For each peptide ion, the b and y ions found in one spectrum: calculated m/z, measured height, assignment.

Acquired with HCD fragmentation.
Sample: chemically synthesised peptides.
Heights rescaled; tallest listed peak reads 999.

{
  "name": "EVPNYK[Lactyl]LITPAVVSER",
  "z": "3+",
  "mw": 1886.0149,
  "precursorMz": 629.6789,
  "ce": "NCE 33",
  "mz": [175.119, 229.118, 245.635, 304.162, 326.171, 379.214, 391.194, 402.200, 429.738, 490.262, 589.330, 603.277, 660.367, 757.420, 803.393, 829.959, 858.468, 916.477, 971.552, 1029.562, 1084.636, 1284.752, 1447.816],
  "rel": [544, 73, 4, 17, 5, 282, 102, 15, 51, 217, 257, 15, 290, 999, 78, 5, 343, 78, 148, 19, 88, 19, 15],
  "ann": ["y1+", "b2+", "y4++", "y2+", "b3+", "y7++", "y3+", "b6++", "y8++", "y4+", "y5+", "b5+", "y6+", "y7+", "b6+", "y14++", "y8+", "b7+", "y9+", "b8+", "y10+", "y11+", "y12+"]
}

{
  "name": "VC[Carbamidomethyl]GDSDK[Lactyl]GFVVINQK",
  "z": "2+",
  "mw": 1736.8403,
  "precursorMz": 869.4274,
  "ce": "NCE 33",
  "mz": [147.113, 275.171, 317.128, 389.214, 502.298, 601.367, 700.435, 847.504, 904.525, 1104.641, 1219.668, 1306.700, 1421.727, 1478.749],
  "rel": [466, 306, 531, 999, 935, 879, 441, 287, 782, 274, 276, 225, 143, 443],
  "ann": ["y1+", "y2+", "b3+", "y3+", "y4+", "y5+", "y6+", "y7+", "y8+", "y9+", "y10+", "y11+", "y12+", "y13+"]
}

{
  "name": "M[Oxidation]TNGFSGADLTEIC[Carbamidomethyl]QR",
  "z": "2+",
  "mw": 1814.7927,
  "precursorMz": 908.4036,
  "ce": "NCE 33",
  "mz": [175.119, 249.090, 303.178, 834.886, 1162.552, 1240.515, 1453.674],
  "rel": [735, 586, 175, 999, 573, 376, 440],
  "ann": ["y1+", "b2+", "y2+", "y15++", "y10+", "b12+", "y13+"]
}

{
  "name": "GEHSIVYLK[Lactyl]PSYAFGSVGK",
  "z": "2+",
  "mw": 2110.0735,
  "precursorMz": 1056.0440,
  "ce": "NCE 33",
  "mz": [147.113, 204.134, 303.203, 324.130, 390.235, 411.162, 447.256, 524.246, 594.325, 623.315, 665.362, 759.385, 786.378, 828.425, 899.462, 915.457, 1012.510, 1099.578, 1212.626, 1325.710, 1488.773, 1587.842],
  "rel": [117, 295, 100, 519, 94, 799, 281, 309, 302, 402, 210, 30, 283, 95, 245, 49, 999, 228, 269, 116, 140, 142],
  "ann": ["y1+", "y2+", "y3+", "b3+", "y4+", "b4+", "y5+", "b5+", "y6+", "b6+", "y7+", "b13++", "b7+", "y8+", "b8+", "y9+", "y10+", "b9+", "y11+", "y12+", "y13+", "y14+"]
}

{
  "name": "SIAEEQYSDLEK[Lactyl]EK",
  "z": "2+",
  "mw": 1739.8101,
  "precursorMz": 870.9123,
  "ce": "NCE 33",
  "mz": [147.113, 201.123, 272.160, 276.155, 401.203, 476.271, 530.246, 605.314, 718.398, 833.425, 920.457, 1083.520, 1211.579, 1340.622, 1469.664, 1540.701],
  "rel": [185, 909, 473, 151, 140, 653, 54, 326, 456, 340, 999, 839, 237, 327, 146, 222],
  "ann": ["y1+", "b2+", "b3+", "y2+", "b4+", "y3+", "b5+", "y4+", "y5+", "y6+", "y7+", "y8+", "y9+", "y10+", "y11+", "y12+"]
}

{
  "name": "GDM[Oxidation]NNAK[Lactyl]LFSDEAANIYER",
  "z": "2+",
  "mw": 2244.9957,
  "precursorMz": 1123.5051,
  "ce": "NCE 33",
  "mz": [175.119, 304.162, 320.091, 467.225, 548.177, 580.309, 619.214, 694.352, 765.389, 819.330, 836.426, 965.469, 1167.528, 1314.596, 1427.680, 1627.796, 1698.833],
  "rel": [346, 77, 87, 274, 94, 145, 169, 173, 169, 97, 276, 303, 663, 999, 859, 370, 195],
  "ann": ["y1+", "y2+", "b3+", "y3+", "b5+", "y4+", "b6+", "y5+", "y6+", "b7+", "y7+", "y8+", "y10+", "y11+", "y12+", "y13+", "y14+"]
}

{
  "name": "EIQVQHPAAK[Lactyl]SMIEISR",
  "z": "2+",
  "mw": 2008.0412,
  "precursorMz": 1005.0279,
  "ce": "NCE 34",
  "mz": [175.119, 243.134, 262.151, 371.193, 375.235, 470.261, 504.278, 598.320, 617.362, 637.842, 706.372, 735.378, 748.402, 819.935, 835.434, 883.965, 940.507, 1035.550, 1106.587, 1177.625, 1274.677, 1411.736, 1505.778, 1539.795, 1638.863, 1766.922],
  "rel": [60, 24, 25, 230, 43, 78, 27, 20, 15, 49, 45, 80, 12, 16, 63, 13, 17, 47, 66, 99, 999, 234, 13, 101, 34, 11],
  "ann": ["y1+", "b2+", "y2+", "b3+", "y3+", "b4+", "y4+", "b5+", "y5+", "y11++", "y12++", "b6+", "y6+", "y14++", "y7+", "y15++", "y16++", "y8+", "y9+", "y10+", "y11+", "y12+", "b13+", "y13+", "y14+", "y15+"]
}

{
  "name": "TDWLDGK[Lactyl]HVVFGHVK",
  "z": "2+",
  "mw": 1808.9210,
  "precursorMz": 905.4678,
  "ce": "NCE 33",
  "mz": [147.113, 217.082, 246.181, 383.240, 403.161, 440.262, 461.767, 516.245, 561.825, 587.330, 590.335, 631.272, 647.849, 686.398, 688.294, 704.391, 782.881, 785.467, 797.430, 854.944, 888.410, 922.526, 1025.469, 1122.642, 1124.537, 1179.663, 1223.605, 1294.690, 1370.674, 1407.774, 1427.695, 1564.754],
  "rel": [297, 293, 432, 246, 999, 434, 102, 126, 30, 737, 191, 81, 129, 699, 36, 192, 139, 521, 345, 63, 151, 807, 425, 107, 315, 566, 282, 782, 119, 286, 230, 41],
  "ann": ["y1+", "b2+", "y2+", "y3+", "b3+", "y4+", "y8++", "b4+", "y9++", "y5+", "y10++", "b5+", "y11++", "y6+", "b6+", "y12++", "b13++", "y7+", "y13++", "y14++", "b7+", "y8+", "b8+", "y9+", "b9+", "y10+", "b10+", "y11+", "b11+", "y12+", "b12+", "b13+"]
}

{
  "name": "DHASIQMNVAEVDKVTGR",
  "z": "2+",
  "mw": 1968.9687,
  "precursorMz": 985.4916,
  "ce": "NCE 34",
  "mz": [175.119, 232.140, 253.093, 324.130, 333.188, 411.162, 560.352, 652.305, 974.527, 1187.638, 1318.678, 1446.737],
  "rel": [999, 32, 227, 194, 54, 88, 132, 45, 52, 37, 88, 55],
  "ann": ["y1+", "y2+", "b2+", "b3+", "y3+", "b4+", "y5+", "b6+", "y9+", "y11+", "y12+", "y13+"]
}

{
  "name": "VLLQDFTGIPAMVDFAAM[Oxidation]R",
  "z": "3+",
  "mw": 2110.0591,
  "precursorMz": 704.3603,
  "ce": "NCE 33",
  "mz": [175.119, 213.160, 322.154, 326.244, 393.191, 454.302, 464.229, 514.239, 562.765, 569.329, 611.297, 716.398, 726.324, 817.445, 825.392, 874.467, 893.419, 956.433, 987.551, 1006.503, 1027.470, 1124.523, 1155.641],
  "rel": [290, 330, 57, 95, 195, 46, 320, 244, 390, 94, 636, 39, 999, 31, 584, 364, 305, 502, 300, 639, 354, 549, 60],
  "ann": ["y1+", "b2+", "y2+", "b3+", "y3+", "b4+", "y4+", "y9++", "y10++", "b5+", "y5+", "b6+", "y6+", "b7+", "y7+", "b8+", "y16++", "y8+", "b9+", "y18++", "y9+", "y10+", "b11+"]
}

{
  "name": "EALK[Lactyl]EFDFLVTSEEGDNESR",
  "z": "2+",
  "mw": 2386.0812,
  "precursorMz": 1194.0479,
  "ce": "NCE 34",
  "mz": [175.119, 201.087, 262.151, 314.171, 505.237, 514.287, 643.330, 677.285, 806.328, 905.425, 935.370, 1022.402, 1123.450, 1222.518, 1335.602, 1482.671, 1597.698, 1744.766, 1873.809],
  "rel": [201, 260, 326, 111, 644, 207, 133, 474, 215, 109, 178, 372, 999, 723, 466, 230, 228, 169, 175],
  "ann": ["y1+", "b2+", "y2+", "b3+", "y4+", "b4+", "b5+", "y6+", "y7+", "b7+", "y8+", "y9+", "y10+", "y11+", "y12+", "y13+", "y14+", "y15+", "y16+"]
}

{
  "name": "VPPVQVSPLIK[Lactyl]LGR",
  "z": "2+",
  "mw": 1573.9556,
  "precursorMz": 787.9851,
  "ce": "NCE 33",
  "mz": [175.119, 197.128, 232.140, 294.181, 345.224, 393.250, 521.308, 545.341, 620.377, 658.425, 689.924, 707.409, 738.451, 771.509, 868.561, 955.594, 1054.662, 1182.720, 1281.789, 1378.842, 1475.894],
  "rel": [39, 132, 9, 78, 16, 24, 79, 23, 31, 10, 45, 7, 999, 6, 158, 253, 178, 195, 85, 563, 12],
  "ann": ["y1+", "b2+", "y2+", "b3+", "y3+", "b4+", "b5+", "y4+", "b6+", "y5+", "y12++", "b7+", "y13++", "y6+", "y7+", "y8+", "y9+", "y10+", "y11+", "y12+", "y13+"]
}